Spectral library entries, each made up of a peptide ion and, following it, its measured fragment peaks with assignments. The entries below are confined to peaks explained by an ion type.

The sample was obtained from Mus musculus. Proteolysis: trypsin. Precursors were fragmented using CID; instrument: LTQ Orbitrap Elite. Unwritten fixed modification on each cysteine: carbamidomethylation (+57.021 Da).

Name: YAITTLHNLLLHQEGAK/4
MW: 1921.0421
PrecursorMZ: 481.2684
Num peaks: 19
207.113 16 a2+
235.108 17 b2+
348.191 2 b3+
420.566 2 y11+++
458.261 1 y12+++
458.595 1 y12+++ isotope
491.944 3 y13+++
492.278 4 y13+++ isotope
525.626 19 y14+++
525.960 21 y14+++ isotope
532.272 1 y5+
561.816 2 y10++
563.321 84 y15+++
563.655 100 y15+++ isotope
587.000 19 y16+++
587.334 24 y16+++ isotope
630.346 2 y11++
737.413 3 y13++
787.937 2 y14++
Estimated confidence: 0.99